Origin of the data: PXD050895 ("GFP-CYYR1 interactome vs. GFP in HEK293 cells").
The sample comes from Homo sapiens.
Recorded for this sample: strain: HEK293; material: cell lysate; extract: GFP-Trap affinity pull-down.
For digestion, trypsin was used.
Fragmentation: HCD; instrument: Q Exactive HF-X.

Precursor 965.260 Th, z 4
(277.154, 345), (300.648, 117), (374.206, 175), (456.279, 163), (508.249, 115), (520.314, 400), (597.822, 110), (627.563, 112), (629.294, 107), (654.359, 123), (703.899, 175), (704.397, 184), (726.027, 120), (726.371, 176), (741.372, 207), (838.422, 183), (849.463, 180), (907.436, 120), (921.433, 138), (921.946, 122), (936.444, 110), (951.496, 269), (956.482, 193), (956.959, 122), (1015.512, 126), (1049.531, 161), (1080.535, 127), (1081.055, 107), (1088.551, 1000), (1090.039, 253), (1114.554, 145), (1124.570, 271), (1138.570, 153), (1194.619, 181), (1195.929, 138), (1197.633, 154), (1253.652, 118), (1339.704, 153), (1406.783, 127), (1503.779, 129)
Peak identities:
- y4, 520.314
- y7, 849.463
- y11, 1339.704
- y18++, 1088.551
- y18+++, 726.027
- y20++, 1194.619
- y25++, 1503.779
- y28+++, 1124.570
- b2, 277.154
- b3, 374.206
- b8, 1015.512
- b8++, 508.249
- b9, 1114.554
- VIKD internal, 456.279
- PHMYVI internal, 741.372
Ranked matches:
1) IYPLPHMYVIKDLVPDLSNFYAQYKSIEPYLK | 90%
PTMs: none
Formula: C186H277N39O48S
Cleavages seen: 11 of 31
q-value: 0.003
Protein match: Succinate dehydrogenase [ubiquinone] iron-sulfur subunit, mitochondrial (SDHB, P21912)